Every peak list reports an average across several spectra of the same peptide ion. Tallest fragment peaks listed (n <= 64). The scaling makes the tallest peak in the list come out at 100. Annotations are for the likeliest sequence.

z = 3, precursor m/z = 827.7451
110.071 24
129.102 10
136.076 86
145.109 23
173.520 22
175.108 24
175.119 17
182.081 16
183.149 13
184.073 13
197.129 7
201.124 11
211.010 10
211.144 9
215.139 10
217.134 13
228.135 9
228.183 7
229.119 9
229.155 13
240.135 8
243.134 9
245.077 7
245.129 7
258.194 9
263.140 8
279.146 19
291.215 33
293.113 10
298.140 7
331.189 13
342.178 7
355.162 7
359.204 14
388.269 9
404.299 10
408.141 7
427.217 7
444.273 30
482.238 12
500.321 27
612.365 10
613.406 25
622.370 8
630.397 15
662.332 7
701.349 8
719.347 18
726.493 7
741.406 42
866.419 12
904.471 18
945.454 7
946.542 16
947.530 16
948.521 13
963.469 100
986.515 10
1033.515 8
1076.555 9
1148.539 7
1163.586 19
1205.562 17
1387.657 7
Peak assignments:
* 175.119 = y1+ +R
* 359.204 = y3+ +PS
* 662.332 = y5+ +W[+15.9949]T
* 719.347 = y6+ +G
* 866.419 = y7+ +F
* 963.469 = y8+ +P
* 482.238 = y8++
* 1076.555 = y9+ +L
* 1163.586 = y10+ +S
* 331.189 = b1+ +[+144.1021]-W
* 444.273 = b2+ +L
* 612.365 = b4+ +PA
* 741.406 = b5+ +E
* 904.471 = b6+ +Y
* 1033.515 = b7+ +E
* 1148.539 = b8+ +D
* 1205.562 = b9+ +G
* 342.178 = y3-NH3+
* 945.454 = y8-H2O+
* 1387.657 = b11-H2O+
* 183.149 = internal LP-CO
* 201.124 = internal LS
* 211.144 = internal LP
* 217.134 = internal PF-CO
* 245.077 = internal ED
* 245.129 = internal PF
* 293.113 = internal EY
* 298.140 = internal PAE
* 408.141 = internal YED
* 136.076 = imm. Y
* 145.109 = cleaved tag
Candidate sequences:
1. [+144.1021]-WLPAEYEDGLSLPFGW[+15.9949]TPSR	0.99
Monoisotopic mass: 2480.2134 Da
Share of listed intensity explained: 56%
Cleavages seen: 16 of 19
Order not shown by the fragments: P3-A4, W16-T17, P18-S19

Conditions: The analysed material came from Plasmodium falciparum. Precursors were fragmented using HCD.